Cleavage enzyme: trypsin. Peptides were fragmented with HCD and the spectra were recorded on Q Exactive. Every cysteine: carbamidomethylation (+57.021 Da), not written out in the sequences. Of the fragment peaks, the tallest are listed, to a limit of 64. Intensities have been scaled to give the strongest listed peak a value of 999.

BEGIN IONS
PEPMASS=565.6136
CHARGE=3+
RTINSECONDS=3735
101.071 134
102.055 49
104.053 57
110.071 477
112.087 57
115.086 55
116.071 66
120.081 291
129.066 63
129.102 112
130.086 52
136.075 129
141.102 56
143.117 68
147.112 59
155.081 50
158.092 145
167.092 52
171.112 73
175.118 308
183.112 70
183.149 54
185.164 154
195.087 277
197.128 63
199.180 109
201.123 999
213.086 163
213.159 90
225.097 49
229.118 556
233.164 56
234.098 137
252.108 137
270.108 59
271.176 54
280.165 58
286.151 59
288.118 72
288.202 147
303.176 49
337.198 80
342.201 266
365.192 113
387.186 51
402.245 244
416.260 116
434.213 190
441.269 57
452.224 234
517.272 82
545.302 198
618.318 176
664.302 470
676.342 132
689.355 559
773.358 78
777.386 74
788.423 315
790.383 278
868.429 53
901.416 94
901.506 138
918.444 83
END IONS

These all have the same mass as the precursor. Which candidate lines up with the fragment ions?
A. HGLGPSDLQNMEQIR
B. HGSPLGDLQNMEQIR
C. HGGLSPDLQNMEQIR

The answer is HGGLSPDLQNMEQIR, option C. Matching b and y ions: 11 for A, 10 for B and 13 for C.

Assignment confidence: confident, 99%
Peaks accounted for:
101.071: imm. Q
102.055: imm. E
104.053: imm. M
110.071: imm. H
112.087: imm. R-NH3
158.092: y1-NH3
167.092: a2
175.118: y1
195.087: b2
234.098: b3-H2O
252.108: b3
271.176: y2-NH3
288.202: y2
337.198: a4
365.192: b4
387.186: y6-NH3++
416.260: y3
434.213: b5-H2O
452.224: b5
545.302: y4
664.302: b7
676.342: y5
773.358: y6-NH3
777.386: b8
790.383: y6
901.416: y7-NH3
918.444: y7